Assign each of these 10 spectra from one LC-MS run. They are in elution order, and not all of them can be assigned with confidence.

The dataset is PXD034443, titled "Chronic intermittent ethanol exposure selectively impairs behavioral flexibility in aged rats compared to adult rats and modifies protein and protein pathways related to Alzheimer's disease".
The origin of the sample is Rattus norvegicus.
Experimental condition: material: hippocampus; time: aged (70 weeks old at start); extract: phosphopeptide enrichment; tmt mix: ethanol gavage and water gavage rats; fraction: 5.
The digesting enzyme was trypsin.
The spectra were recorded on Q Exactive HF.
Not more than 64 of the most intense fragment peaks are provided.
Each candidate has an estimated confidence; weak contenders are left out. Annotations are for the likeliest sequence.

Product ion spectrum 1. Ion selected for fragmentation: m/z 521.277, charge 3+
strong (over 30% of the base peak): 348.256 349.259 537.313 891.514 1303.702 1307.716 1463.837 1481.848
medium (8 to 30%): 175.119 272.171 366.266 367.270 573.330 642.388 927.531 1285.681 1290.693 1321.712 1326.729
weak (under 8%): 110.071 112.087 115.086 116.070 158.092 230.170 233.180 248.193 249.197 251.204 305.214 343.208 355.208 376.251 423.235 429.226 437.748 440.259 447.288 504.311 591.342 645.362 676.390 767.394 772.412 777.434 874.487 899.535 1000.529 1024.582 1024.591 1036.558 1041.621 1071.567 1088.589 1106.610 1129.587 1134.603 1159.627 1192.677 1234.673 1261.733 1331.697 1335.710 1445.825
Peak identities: y(1) at 175.119, y(3) at 343.208, y(4) at 440.259, y(5) at 537.313, y(8) at 891.514, b(1) at 376.251, b(2) at 447.288, b(3) at 504.311, y(1)-NH3 at 158.092, y(4)-NH3 at 423.235, y(6)-NH3 at 676.390, y(7)-NH3 at 777.434, y(8)-NH3 at 874.487, y(8)-NH3 2+ at 437.748, y(11)-H3PO4 at 1088.589, b(4)-H3PO4 at 573.330, b(7)-H3PO4 at 927.531, b(8)-H3PO4 at 1024.582, b(11)-H3PO4 2+ at 645.362, a(1) at 348.256, int. PTR at 355.208, immonium R-NH3 at 112.087, tag ion at 305.214
Sequence: [TMTpro]-AAGS[Phospho]PTRPPPAR
Assignment confidence: almost certain

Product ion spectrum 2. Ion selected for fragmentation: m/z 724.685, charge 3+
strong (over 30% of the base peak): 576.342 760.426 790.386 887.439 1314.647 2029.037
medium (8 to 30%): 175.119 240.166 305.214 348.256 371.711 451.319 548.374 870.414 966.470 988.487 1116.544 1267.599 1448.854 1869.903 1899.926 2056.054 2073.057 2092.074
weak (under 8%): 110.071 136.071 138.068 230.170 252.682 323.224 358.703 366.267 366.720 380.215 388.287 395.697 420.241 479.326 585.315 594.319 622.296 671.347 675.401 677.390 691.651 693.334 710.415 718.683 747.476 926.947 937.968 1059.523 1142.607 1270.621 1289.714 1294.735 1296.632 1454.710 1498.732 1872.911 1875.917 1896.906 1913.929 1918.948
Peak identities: y(1) at 175.119, y(6) at 622.296, y(7) at 693.334, y(8) at 790.386, y(8) 2+ at 395.697, y(9) at 887.439, y(10) at 988.487, y(11) at 1059.523, y(12) at 1116.544, y(14) at 1314.647, b(2) at 576.342, y(9)-NH3 at 870.414, y(14)-H2O at 1296.632, y(16)-H3PO4 at 1498.732, b(4)-H3PO4 at 760.426, b(9)-H2O at 1267.599, b(9)-H3PO4 2+ at 594.319, precursor-H2O 3+ at 718.683, tag ion at 305.214
Sequence: [TMTpro]-RN[Deamidated]T[Phospho]TPTGATPPAGMASTR
Assignment confidence: highly likely

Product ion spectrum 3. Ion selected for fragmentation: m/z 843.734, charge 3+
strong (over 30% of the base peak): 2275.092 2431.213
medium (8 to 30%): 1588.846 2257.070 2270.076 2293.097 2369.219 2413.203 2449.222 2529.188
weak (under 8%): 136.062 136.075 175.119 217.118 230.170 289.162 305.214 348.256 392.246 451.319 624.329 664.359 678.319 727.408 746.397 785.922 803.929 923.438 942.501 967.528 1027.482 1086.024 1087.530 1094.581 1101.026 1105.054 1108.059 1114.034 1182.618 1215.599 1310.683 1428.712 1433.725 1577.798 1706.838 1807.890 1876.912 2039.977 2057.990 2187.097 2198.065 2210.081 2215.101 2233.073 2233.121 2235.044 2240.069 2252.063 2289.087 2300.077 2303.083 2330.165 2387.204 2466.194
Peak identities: y(2) at 217.118, y(7) at 727.408, y(13) 2+ at 664.359, y(15) at 1577.798, y(16) at 1706.838, y(17) at 1807.890, b(1) at 392.246, y(9)-NH3 at 967.528, y(11)-NH3 at 1182.618, y(13)-NH3 at 1310.683, y(18)-H3PO4 at 1876.912, y(19)-H3PO4 at 2039.977, b(3)-H3PO4 at 624.329, b(18)-H3PO4 at 2215.101, b(18)-H3PO4 2+ at 1108.059, precursor at 2529.188, immonium Y at 136.075, tag ion at 305.214
Sequence: [TMTpro]-SYS[Phospho]TESYGASQTRPVSARPT
Assignment confidence: more likely than not
Other candidates: [TMTpro]-SYST[Phospho]ESYGASQTRPVSARPT (less likely)
These differ only in where the modification sits.

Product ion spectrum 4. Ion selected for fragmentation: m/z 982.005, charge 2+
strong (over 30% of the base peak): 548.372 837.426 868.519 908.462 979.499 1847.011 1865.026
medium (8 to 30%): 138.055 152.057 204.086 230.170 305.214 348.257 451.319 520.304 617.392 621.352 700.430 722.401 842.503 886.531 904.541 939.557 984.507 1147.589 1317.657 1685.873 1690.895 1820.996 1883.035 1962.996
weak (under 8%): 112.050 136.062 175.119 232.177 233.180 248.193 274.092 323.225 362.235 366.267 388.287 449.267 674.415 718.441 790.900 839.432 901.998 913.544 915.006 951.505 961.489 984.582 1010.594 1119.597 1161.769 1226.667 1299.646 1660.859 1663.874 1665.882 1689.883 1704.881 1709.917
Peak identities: y(1) at 451.319, y(2) at 548.372, y(6) at 984.507, b(1) at 362.235, b(2) at 449.267, b(3) at 520.304, b(4) at 621.352, b(5) at 722.401, b(6) at 837.426, b(7) at 908.462, b(8) at 979.499, b(10) at 1147.589, y(3)-H3PO4 at 617.392, y(4)-H3PO4 at 718.441, y(6)-H3PO4 at 886.531, b(8)-H2O at 961.489, b(12)-H3PO4 at 1317.657, a(8) at 951.505, a(10) at 1119.597, precursor at 1962.996, tag ion at 305.214
Sequence: [TMTpro]-GSATTDAAPATS[Phospho]PK[TMTpro]
Assignment confidence: almost certain

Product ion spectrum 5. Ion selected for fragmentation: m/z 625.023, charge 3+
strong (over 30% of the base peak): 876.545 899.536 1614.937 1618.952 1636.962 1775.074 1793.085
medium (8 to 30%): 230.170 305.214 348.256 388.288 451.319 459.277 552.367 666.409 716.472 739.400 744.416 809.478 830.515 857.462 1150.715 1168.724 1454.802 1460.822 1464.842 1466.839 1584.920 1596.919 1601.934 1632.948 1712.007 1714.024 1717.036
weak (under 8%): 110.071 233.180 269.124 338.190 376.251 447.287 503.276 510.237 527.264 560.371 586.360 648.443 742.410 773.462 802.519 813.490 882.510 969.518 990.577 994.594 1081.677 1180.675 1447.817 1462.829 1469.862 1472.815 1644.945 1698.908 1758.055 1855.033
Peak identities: y(1) at 451.319, y(2) at 552.367, y(3) at 666.409, y(5) at 876.545, b(1) at 376.251, b(2) at 447.287, b(3) at 560.371, b(4) at 716.472, b(5) at 830.515, b(5)-NH3 at 813.490, b(6)-H3PO4 at 899.536, a(1) at 348.256, a(5) at 802.519, tag ion at 305.214
Sequence: [TMTpro]-AALRNS[Phospho]PINTK[TMTpro]
Assignment confidence: almost certain

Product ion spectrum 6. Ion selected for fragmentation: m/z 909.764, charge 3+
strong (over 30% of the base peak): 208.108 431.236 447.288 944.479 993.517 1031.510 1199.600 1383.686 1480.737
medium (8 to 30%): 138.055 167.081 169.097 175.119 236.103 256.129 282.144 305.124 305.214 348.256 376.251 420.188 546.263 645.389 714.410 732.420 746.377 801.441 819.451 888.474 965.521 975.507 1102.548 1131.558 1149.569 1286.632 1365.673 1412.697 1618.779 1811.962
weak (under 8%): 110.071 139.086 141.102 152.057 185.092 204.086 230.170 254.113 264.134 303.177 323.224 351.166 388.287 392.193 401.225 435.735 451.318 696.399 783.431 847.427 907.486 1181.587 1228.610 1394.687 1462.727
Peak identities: y(1) at 175.119, y(3) at 303.177, y(4) at 431.236, y(5) at 546.263, y(7) at 746.377, y(8) at 847.427, y(9) at 944.479, y(10) at 1031.510, y(11) at 1102.548, y(12) at 1199.600, y(13) at 1286.632, y(14) at 1383.686, y(15) at 1480.737, b(1) at 376.251, b(2) at 447.288, b(4) at 645.389, b(5) at 732.420, b(6) at 819.451, b(8) at 993.517, y(12)-H2O at 1181.587, y(14)-H2O at 1365.673, y(15)-H2O at 1462.727, b(5)-H2O at 714.410, b(6)-H2O at 801.441, b(7)-H2O at 888.474, b(8)-H2O at 975.507, b(10)-H3PO4 at 1149.569, a(1) at 348.256, a(8) at 965.521, int. AP-CO at 141.102, int. PS-H2O at 167.081, int. AP at 169.097, int. PS at 185.092, int. SPA at 256.129, int. PPS-H2O at 264.134, int. PPS at 282.144, tag ion at 305.214
Sequence: [TMTpro]-AAPTSSSSSS[Phospho]PPSPASPTSLN[Deamidated]QGAR
Assignment confidence: highly likely

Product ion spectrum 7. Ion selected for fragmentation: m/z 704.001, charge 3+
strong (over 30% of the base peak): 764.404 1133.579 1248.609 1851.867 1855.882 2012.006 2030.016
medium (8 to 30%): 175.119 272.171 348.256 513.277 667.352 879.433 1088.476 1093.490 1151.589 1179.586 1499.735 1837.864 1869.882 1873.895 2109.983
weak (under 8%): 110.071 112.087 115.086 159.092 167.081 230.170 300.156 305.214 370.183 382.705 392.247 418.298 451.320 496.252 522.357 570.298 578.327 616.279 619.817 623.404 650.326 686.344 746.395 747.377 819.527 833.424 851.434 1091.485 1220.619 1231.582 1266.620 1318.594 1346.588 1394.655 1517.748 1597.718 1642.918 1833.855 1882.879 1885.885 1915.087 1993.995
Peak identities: y(1) at 175.119, y(5) at 513.277, y(6) at 570.298, y(7) at 667.352, y(8) 2+ at 382.705, y(9) at 851.434, y(12) 2+ at 616.279, b(1) at 418.298, b(2) at 578.327, b(3) at 764.404, b(4) at 879.433, b(8) at 1346.588, b(11) at 1597.718, y(5)-NH3 at 496.252, y(7)-NH3 at 650.326, y(8)-NH3 at 747.377, y(9)-H2O at 833.424, y(12)-H3PO4 at 1133.579, b(3)-H2O at 746.395, b(8)-H3PO4 at 1248.609, b(11)-H3PO4 at 1499.735, a(8) at 1318.594, precursor at 2109.983, immonium R-NH3 at 112.087, immonium W at 159.092, tag ion at 305.214
Sequence: [TMTpro]-LC[Carbamidomethyl]WN[Deamidated]GS[Phospho]RSPPGPPGSR
Assignment confidence: highly likely

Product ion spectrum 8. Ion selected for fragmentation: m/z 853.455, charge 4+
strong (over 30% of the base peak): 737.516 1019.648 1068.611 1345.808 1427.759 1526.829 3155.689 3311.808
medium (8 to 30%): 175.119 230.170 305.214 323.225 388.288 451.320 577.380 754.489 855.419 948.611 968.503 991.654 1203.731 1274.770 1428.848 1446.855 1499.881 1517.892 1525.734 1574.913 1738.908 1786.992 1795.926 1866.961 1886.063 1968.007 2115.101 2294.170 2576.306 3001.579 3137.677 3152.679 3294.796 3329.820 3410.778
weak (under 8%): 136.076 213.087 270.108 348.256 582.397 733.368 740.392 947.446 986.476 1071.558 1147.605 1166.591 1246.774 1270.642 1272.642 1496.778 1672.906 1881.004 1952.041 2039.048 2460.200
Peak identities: y(1) at 175.119, y(3) at 754.489, y(7) at 1166.591, y(10) at 1525.734, b(1) at 737.516, b(3) at 948.611, b(4) at 1019.648, b(6) at 1203.731, b(7) at 1274.770, b(8) at 1345.808, b(9) at 1446.855, b(10) at 1517.892, b(11) at 1574.913, b(13) at 1786.992, b(14) at 1886.063, y(7)-H3PO4 at 1068.611, y(10)-H3PO4 at 1427.759, y(11)-H3PO4 at 1526.829, y(13)-H3PO4 at 1738.908, y(14)-H3PO4 at 1795.926, y(15)-H3PO4 at 1866.961, y(16)-H3PO4 at 1968.007, y(17)-H3PO4 at 2039.048, y(20)-H3PO4 at 2294.170, y(23)-H3PO4 at 2576.306, b(9)-H2O at 1428.848, b(10)-H2O at 1499.881, a(4) at 991.654, a(7) at 1246.774, precursor at 3410.778, int. PD at 213.087, int. GPD at 270.108, tag ion at 305.214
Sequence: [TMTpro]-K[TMTpro]PNAPSAATAGPDVPFN[Deamidated]S[Phospho]TGSFK[TMTpro]R
Assignment confidence: highly likely

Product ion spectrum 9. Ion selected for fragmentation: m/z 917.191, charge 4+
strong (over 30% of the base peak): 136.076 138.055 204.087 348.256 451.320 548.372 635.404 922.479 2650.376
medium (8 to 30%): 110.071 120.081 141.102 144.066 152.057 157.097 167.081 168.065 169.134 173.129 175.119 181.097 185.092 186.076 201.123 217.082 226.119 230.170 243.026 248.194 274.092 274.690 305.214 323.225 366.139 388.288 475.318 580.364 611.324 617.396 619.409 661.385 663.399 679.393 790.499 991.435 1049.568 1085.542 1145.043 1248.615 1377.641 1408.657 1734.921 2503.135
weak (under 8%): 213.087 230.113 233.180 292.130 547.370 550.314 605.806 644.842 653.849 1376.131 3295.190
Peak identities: y(1) at 451.320, y(2) at 548.372, y(2) 2+ at 274.690, y(3) at 635.404, y(18) 2+ at 1145.043, b(3) at 550.314, b(4) at 663.399, b(7) at 922.479, b(8) at 1085.542, b(9) at 1248.615, b(10) at 1377.641, y(3)-H2O at 617.396, immonium Y at 136.076, tag ion at 305.214
Sequence: [TMTpro]-STGLGSDYYELSDSRGN[Deamidated]AQES[Phospho]LDTVSPK[TMTpro]
Assignment confidence: less likely
Other candidates: [TMTpro]-STGLGSDYYELS[Phospho]DSRGNAQESLDTVSPK[TMTpro] via the M+1 peak (less likely); [TMTpro]-STGLGSDYYELSDS[Phospho]RGNAQESLDTVSPK[TMTpro] via the M+1 peak (less likely); [TMTpro]-STGLGSDYYELSDSRGNAQES[Phospho]LDTVSPK[TMTpro] via the M+1 peak (less likely)

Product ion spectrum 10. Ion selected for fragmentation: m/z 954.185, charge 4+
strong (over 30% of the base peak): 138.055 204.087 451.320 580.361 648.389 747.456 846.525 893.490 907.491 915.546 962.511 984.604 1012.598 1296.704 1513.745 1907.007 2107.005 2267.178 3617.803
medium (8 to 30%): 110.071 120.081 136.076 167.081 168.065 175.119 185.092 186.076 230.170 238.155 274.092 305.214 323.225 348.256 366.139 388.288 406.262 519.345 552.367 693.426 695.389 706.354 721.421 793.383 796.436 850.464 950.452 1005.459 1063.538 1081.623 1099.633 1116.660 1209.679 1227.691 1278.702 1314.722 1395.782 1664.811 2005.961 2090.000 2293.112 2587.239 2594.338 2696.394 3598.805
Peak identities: y(1) at 451.320, y(2) at 580.361, y(3) at 695.389, y(4) at 796.436, y(5) at 893.490, b(1) at 406.262, b(2) at 519.345, b(3) at 648.389, b(4) at 747.456, b(5) at 846.525, y(6)-H3PO4 at 962.511, y(10)-H3PO4 at 1513.745, b(6)-H3PO4 at 915.546, b(7)-H3PO4 at 1012.598, b(8)-H3PO4 at 1099.633, b(9)-H3PO4 at 1227.691, b(10)-H3PO4 at 1314.722, int. PS-H2O at 167.081, int. PS at 185.092, int. VVS[Phospho] at 366.139, immonium H at 110.071, immonium Y at 136.076, tag ion at 305.214
Sequence: [TMTpro]-TLEVVS[Phospho]PSQSVTGSAGHT[Phospho]PYYQS[Phospho]PTDEK[TMTpro]
Assignment confidence: about even
Other candidates: [TMTpro]-TLEVVS[Phospho]PSQSVTGS[Phospho]AGHTPYYQS[Phospho]PTDEK[TMTpro] (less likely); [TMTpro]-TLEVVS[Phospho]PSQSVT[Phospho]GSAGHTPYYQS[Phospho]PTDEK[TMTpro] (less likely)
These differ only in where the modification sits.